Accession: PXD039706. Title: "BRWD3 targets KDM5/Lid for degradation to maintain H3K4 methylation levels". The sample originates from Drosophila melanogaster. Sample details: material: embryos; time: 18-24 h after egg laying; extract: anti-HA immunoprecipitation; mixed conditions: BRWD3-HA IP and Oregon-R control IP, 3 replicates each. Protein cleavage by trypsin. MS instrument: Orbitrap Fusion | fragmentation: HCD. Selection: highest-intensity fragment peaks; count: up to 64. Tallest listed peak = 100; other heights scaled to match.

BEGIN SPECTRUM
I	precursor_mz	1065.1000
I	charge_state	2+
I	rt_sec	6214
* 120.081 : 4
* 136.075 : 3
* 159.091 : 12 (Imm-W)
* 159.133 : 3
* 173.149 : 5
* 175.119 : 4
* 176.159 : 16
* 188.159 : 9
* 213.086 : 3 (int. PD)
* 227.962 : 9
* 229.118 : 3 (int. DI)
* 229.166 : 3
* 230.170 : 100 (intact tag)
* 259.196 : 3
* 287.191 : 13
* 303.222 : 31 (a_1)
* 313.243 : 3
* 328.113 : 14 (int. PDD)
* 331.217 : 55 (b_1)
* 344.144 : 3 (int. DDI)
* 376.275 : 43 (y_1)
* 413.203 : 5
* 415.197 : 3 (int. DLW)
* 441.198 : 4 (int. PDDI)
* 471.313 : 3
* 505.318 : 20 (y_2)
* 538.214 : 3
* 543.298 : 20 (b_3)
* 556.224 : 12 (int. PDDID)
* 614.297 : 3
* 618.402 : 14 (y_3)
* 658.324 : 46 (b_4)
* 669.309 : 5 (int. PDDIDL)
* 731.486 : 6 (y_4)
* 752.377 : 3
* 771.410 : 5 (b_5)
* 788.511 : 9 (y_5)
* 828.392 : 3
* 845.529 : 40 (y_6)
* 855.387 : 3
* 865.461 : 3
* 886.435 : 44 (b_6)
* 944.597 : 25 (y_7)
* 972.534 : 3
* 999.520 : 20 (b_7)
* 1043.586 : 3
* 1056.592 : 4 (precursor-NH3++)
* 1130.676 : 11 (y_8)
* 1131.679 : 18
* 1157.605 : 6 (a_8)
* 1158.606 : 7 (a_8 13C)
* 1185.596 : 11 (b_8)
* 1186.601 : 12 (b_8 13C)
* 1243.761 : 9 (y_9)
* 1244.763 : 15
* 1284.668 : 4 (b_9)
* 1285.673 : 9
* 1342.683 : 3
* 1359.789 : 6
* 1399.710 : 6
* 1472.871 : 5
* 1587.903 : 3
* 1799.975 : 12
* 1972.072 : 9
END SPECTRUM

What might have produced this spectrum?
(tmt)-TPDDIDLWVGGLLEK(tmt)
Posterior probability: 0.99
Runners-up: n/a

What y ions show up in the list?
y1, y2, y3, y4, y5, y6, y7, y8 and y9.

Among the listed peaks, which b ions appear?
b1, b3, b4, b5, b6, b7, b8 and b9.